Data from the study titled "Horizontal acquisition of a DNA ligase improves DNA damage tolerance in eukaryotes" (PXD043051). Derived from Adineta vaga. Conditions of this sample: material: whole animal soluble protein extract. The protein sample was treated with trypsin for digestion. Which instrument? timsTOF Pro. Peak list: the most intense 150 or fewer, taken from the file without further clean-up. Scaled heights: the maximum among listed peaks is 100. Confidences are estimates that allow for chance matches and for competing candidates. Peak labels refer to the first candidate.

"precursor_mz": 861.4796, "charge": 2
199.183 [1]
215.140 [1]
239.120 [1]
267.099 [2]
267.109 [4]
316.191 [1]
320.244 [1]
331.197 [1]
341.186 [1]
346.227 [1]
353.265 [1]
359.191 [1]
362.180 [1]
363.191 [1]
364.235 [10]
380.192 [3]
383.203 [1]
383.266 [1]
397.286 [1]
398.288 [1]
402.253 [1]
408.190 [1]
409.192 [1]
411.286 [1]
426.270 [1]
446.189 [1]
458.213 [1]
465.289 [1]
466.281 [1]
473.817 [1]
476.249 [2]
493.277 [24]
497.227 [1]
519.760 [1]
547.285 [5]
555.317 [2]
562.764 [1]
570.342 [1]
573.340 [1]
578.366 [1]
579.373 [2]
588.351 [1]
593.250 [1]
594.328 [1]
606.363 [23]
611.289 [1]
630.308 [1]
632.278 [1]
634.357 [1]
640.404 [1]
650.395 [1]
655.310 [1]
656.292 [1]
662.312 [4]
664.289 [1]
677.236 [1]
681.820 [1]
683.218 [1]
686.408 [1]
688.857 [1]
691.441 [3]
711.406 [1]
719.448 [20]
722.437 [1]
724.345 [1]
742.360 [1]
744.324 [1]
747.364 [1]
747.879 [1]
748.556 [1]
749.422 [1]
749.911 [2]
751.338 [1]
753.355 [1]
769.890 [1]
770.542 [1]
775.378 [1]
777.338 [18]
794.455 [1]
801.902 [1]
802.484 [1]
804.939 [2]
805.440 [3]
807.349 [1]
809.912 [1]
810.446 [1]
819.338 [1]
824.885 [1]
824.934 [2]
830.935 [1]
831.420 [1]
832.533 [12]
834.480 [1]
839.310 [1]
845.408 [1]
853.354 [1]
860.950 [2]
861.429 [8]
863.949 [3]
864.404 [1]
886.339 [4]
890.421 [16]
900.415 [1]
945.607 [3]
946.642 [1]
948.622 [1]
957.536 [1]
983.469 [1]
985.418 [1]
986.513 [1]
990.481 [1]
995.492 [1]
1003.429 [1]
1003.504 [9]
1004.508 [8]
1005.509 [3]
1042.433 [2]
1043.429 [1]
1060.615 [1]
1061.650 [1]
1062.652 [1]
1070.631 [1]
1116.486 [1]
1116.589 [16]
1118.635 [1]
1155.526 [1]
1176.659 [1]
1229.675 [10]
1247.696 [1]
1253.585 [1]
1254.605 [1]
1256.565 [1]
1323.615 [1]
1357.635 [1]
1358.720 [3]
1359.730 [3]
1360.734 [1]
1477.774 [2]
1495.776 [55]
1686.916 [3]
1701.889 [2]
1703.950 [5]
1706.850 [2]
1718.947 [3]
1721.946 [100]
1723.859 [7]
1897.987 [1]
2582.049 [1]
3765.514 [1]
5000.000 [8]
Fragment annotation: 199.183 a2, 267.109 internal HE, 346.227 b3-H2O, 362.180 internal IHE-H2O, 364.235 b3, 380.192 internal IHE, 476.249 y4, 493.277 b4, 547.285 y5, 578.366 a5, 588.351 b5-H2O, 606.363 b5, 662.312 y6, 719.448 b6, 777.338 y7, 804.939 y14 2+, 805.440 y14 2+ iso1, 832.533 b7, 890.421 y8, 945.607 b8, 1003.504 y9, 1004.508 y9 iso1, 1005.509 y9 iso2, 1116.589 y10, 1229.675 y11, 1358.720 y12, 1359.730 y12 iso1, 1360.734 y12 iso2, 1477.774 y13-H2O, 1495.776 y13, 1721.946 p
First choice: LIHEIILLDDASVDR - 0.99
Modified residues: none; Chemical formula: C76H128N20O25; Error: +5.0 ppm; Matched intensity: 72%; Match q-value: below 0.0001; Neutral mass: 1720.945 Da; Residues the ladder does not order: S12-R15